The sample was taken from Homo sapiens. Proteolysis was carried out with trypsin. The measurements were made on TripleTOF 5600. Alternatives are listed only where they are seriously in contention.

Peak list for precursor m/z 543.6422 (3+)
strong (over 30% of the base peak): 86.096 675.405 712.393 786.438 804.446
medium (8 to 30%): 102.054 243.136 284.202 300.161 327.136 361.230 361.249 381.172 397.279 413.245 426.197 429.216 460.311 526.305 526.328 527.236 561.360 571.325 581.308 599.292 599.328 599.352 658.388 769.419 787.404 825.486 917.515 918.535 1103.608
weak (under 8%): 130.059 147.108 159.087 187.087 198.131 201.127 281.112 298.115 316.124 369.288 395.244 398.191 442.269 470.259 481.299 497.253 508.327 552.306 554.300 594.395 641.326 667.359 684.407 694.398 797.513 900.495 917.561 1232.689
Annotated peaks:
- 361.249: y(3) +TLK
- 460.311: y(4) +V
- 561.360: y(5) +T
- 675.405: y(6) +N
- 804.446: y(7) +E
- 917.515: y(8) +L
- 1103.608: y(9) +W
- 552.306: y(9)^2+
- 284.202: b(3) +LGL
- 397.279: b(4) +I
- 526.328: b(5) +E
- 712.393: b(6) +W
- 825.486: b(7) +L
- 658.388: y(6)-17
- 786.438: y(7)-18
- 900.495: y(8)-17
- 694.398: b(6)-18
- 369.288: a(4)
- 684.407: a(6)
- 243.136: int(IE)
- 86.096: immonium L/I
- 102.054: immonium E
Putative peptide: LGLIEWLENTVTLK, 0.99
Modifications: none
Molecular formula: C76H125N17O22
Calculated mass: 1627.9185 Da
Matched intensity: 59%
Cleavages seen: 9 of 13
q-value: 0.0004
Protein match: DNA-dependent protein kinase catalytic subunit (PRKDC, P78527)
Residues: 3800-3813
Organism: Homo sapiens
Measured neutral mass: 1627.905 Da
Order not fixed by the main ion series: L1-L3, T12-K14